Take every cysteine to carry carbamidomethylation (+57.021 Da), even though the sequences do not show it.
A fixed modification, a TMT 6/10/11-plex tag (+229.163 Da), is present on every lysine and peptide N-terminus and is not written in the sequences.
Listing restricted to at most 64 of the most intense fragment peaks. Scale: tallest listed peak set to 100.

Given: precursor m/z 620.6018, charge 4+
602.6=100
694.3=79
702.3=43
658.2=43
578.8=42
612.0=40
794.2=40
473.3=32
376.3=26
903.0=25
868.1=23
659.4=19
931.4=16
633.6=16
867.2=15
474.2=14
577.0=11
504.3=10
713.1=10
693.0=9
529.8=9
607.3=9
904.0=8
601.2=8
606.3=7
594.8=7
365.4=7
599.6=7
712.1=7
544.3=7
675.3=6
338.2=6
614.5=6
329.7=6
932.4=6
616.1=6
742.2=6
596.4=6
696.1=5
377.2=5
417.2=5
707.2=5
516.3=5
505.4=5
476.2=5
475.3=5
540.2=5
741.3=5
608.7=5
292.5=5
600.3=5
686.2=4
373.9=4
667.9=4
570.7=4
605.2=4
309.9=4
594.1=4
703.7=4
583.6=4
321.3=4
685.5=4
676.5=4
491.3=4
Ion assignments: y1 at 376.3, y1 M+1 at 377.2, y2 at 504.3, b9++ at 633.6, y4 at 675.3, y11++ at 693.0, b12++ at 794.2, b13++ at 867.2, b14++ at 903.0, b15++ at 931.4
Proposed peptides: {"QLLLFHNAVSAYFAGNQK": "near certain, 99%"}
Modifications: only the fixed ones
Elemental formula: C110[13C]8H181N27[15N]2O29
Intensity explained: 20%
Cleavages seen: 8 of 17
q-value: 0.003
Precursor neutral mass: 2478.378 Da
Residues whose order the peaks leave open: Q1-N7, A8-V9, S10-Y12

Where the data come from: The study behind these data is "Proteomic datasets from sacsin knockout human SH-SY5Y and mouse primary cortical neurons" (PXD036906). Sample source (organism): Mus musculus. The peptides come from proteins digested with trypsin. The technique used to fragment the peptides was CID. The fragment scans are low resolution (about ±0.5 m/z).